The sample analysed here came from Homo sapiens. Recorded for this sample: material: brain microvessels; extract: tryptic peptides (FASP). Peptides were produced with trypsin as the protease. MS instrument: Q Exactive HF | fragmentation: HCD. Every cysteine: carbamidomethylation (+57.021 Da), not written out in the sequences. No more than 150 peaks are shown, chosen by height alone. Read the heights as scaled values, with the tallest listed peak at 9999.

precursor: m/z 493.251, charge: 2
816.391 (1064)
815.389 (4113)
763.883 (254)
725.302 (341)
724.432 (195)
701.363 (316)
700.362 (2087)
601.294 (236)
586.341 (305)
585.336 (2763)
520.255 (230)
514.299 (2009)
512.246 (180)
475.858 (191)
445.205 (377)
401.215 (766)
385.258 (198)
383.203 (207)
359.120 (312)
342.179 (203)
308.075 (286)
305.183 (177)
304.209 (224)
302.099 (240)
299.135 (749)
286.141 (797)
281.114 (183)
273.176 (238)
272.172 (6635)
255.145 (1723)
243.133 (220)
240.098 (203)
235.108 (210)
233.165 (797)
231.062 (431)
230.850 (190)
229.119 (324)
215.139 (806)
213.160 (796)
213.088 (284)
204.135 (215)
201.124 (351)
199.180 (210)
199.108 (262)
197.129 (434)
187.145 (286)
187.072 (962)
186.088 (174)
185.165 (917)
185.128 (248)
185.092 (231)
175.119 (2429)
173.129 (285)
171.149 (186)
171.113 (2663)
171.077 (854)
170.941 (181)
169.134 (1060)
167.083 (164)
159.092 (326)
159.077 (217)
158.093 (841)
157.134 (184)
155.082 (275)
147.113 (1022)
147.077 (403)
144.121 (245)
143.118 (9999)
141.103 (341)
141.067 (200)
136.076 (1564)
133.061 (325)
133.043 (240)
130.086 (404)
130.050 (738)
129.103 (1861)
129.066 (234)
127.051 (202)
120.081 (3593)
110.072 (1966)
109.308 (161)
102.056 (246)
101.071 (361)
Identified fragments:
* 102.056 = immonium E
* 143.118 = a2
* 144.121 = a2 13C
* 157.134 = internal-AL-CO
* 158.093 = y1-NH3
* 159.077 = internal-DA-CO
* 171.113 = b2
* 175.119 = y1
* 185.128 = internal-AL
* 187.072 = internal-DA
* 201.124 = internal-LD-CO
* 215.139 = internal-LE-CO
* 229.119 = internal-LD
* 231.062 = internal-DD
* 243.133 = internal-LE
* 255.145 = y2-NH3
* 272.172 = y2
* 273.176 = y2 13C
* 286.141 = b3
* 302.099 = internal-DDA
* 383.203 = y3-H2O
* 401.215 = y3
* 514.299 = y4
* 585.336 = y5
* 586.341 = y5 13C
* 700.362 = y6
* 701.363 = y6 13C
* 815.389 = y7
* 816.391 = y7 13C
Sequences that fit:
1. GLDDALEPR: 99%
Modifications: none
Monoisotopic mass: 984.4876 Da
Share of listed intensity explained: 62%
Bonds covered: 7 of 8
From protein: RuvB-like 2 (RUVBL2, Q9Y230)
Organism: Homo sapiens
Precursor neutral mass: 984.487 Da
Stretches of unproven order: G1-L2